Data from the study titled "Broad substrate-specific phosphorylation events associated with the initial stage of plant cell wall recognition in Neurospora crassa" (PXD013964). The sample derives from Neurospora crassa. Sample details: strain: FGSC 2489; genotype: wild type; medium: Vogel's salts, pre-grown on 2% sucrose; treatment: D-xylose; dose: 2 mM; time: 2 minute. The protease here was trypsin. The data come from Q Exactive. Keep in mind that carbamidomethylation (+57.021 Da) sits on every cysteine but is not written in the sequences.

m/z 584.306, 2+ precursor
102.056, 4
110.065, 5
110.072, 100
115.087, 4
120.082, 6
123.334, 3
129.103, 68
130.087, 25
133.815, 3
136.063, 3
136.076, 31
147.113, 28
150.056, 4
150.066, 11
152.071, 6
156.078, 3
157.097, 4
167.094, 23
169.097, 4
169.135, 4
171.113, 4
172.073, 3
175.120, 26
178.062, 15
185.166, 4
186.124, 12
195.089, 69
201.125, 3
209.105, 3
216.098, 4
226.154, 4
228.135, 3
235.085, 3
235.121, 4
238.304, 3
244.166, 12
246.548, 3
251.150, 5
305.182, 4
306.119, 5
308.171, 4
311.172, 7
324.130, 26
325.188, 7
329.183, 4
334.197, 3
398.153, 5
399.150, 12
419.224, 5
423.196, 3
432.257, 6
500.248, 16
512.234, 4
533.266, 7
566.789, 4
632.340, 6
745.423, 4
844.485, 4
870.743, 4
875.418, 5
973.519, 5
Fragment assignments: {"y1": 147.113, "y3": 305.182, "y4": 419.224, "y5": 533.266, "y6": 632.340, "y7": 745.423, "y8": 844.485, "y9": 973.519, "b2": 195.089, "b3": 324.130, "b4": 423.196, "y1-H2O": 129.103, "y1-NH3": 130.087, "b3-H2O": 306.119, "a2": 167.094, "internal NG": 172.073, "immonium E": 102.056, "immonium H": 110.072}
Hits:
1) GHEVLVNNGTK | 0.99
Elemental formula: C49H82N16O17; Matched intensity: 58%; Bonds covered: 8 of 10; Source protein: Hsp70 nucleotide exchange factor fes-1 (fes-1, Q9C239); Protein's organism: Neurospora crassa; Stretches of unproven order: G1-H2, G9-T10